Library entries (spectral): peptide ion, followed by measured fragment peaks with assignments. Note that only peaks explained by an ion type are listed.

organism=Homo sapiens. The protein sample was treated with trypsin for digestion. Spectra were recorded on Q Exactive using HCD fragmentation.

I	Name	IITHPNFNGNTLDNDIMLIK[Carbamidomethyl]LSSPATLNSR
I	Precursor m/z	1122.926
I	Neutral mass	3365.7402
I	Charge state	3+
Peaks
110.072:195 [imm(H)]
120.082:94 [imm(F)]
169.099:138 [internal PA]
175.122:98 [y1]
437.291:97 [a4]
458.194:78 [internal LDND]
465.281:189 [b4]
615.843:204 [y11 2+]
672.392:75 [y12 2+]
758.422:483 [y7]
794.454:74 [y14 2+]
825.384:191 [b15-NH3 2+]
833.900:448 [b15 2+]
845.451:412 [y8]
881.927:106 [b16-NH3 2+]
890.445:87 [b16 2+]
890.940:173 [b16 2+ isotope]
932.484:961 [y9]
937.499:113 [b8]
947.461:115 [b17-NH3 2+]
955.957:114 [b17 2+]
1045.568:1000 [y10]
1108.570:116 [b10]
1209.610:79 [b11]
1230.689:691 [y11]
1305.666:84 [b12-NH3]
1322.683:85 [b12]
1343.771:338 [y12]
1451.755:159 [y26 2+]
1452.254:331 [y26 2+ isotope]
1456.859:166 [y13]
1587.892:148 [y14]
1666.803:132 [b15]
Chance of being right: 0.90

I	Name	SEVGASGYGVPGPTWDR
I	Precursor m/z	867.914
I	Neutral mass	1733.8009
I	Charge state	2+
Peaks
136.076:81 [imm(Y)]
175.120:122 [y1]
217.084:148 [b2]
373.176:59 [b4]
731.365:33 [y6]
790.354:49 [b9-H2O]
811.382:43 [y7-NH3]
828.405:1000 [y7]
859.395:45 [prec-NH3 2+]
927.472:50 [y8]
984.501:183 [y9]
1147.567:69 [y10]
1204.577:148 [y11]
1291.608:214 [y12]
1419.665:101 [y14]
Chance of being right: 0.99

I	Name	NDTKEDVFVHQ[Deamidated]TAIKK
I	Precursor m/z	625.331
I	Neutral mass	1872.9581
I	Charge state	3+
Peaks
110.072:385 [imm(H)]
120.082:279 [imm(F)]
129.103:1000 [y1-H2O]
130.087:255 [y1-NH3]
147.114:350 [y1]
230.079:164 [b2]
275.208:161 [y2]
413.748:132 [y7 2+]
560.383:125 [y5]
689.423:211 [y6]
708.376:128 [y12 2+]
734.849:193 [b13-H2O 2+]
743.852:174 [b13 2+]
772.429:196 [y13 2+]
802.374:179 [b7]
826.472:145 [y7]
925.552:149 [y8]
949.444:138 [b8]
1048.490:157 [b9]
Chance of being right: 0.98

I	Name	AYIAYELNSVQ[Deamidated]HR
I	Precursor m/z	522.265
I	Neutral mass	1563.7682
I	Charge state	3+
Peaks
110.072:126 [imm(H)]
136.076:1000 [imm(Y)]
175.120:235 [y1]
207.114:793 [a2]
235.109:396 [b2]
312.182:86 [y2]
610.306:83 [y5-NH3]
627.332:139 [y5]
741.362:246 [y6]
836.441:71 [y7-H2O]
837.426:61 [y7-NH3]
854.456:126 [y7]
983.503:74 [y8]
Chance of being right: 0.90